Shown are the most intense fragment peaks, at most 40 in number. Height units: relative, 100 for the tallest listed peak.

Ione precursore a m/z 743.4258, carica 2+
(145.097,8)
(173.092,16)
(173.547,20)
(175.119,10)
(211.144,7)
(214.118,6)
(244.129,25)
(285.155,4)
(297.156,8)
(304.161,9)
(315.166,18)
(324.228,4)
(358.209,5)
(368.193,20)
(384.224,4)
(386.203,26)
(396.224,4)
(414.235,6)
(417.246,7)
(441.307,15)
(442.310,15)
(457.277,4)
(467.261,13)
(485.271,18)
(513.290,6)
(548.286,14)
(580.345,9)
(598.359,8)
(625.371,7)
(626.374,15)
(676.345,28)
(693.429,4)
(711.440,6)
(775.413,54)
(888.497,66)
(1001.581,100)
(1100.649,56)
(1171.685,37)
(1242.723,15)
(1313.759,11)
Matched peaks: 175.119 y1 +R | 304.161 y2 +E | 417.246 y3 +L | 548.286 y4 +M | 676.345 y5 +Q | 775.413 y6 +V | 888.497 y7 +L | 1001.581 y8 +L | 1100.649 y9 +V | 1171.685 y10 +A | 1242.723 y11 +A | 1313.759 y12 +A | 173.092 b2 +TA | 244.129 b3 +A | 315.166 b4 +A | 386.203 b5 +A | 485.271 b6 +V | 598.359 b7 +L | 711.440 b8 +L | 297.156 b4-H2O | 368.193 b5-H2O | 467.261 b6-H2O | 580.345 b7-H2O | 693.429 b8-H2O | 145.097 a2 | 358.209 a5 | 457.277 a6 | 214.118 internal AAA | 285.155 internal AAAA
Putative peptide: TAAAAVLLVQMLER (firm)
Mods: none
Elemental formula: C65H116N18O19S
Theoretical neutral mass: 1484.8385 Da
Precursor error: -1.0 ppm
Explained intensity: 85%
Bond coverage: 12 of 13
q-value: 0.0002
Protein: Solute carrier family 15 member 3 (Slc15a3, Q8BPX9)
Residues: 33-46
Species: Mus musculus
Observed mass: 1484.837 Da
Order not fixed by the main ion series: T1-A2

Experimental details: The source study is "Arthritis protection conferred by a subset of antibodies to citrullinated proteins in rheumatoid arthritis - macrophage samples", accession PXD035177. The sample comes from Mus musculus. Conditions of this sample: material: macrophage protein extract; treatment: LPS stimulation overnight; dose: 500 ng/ml LPS; extract: immunoprecipitation with biotinylated monoclonal antibody. Digestion was done with trypsin. The spectra come from Orbitrap Fusion Lumos, and fragmentation was by HCD.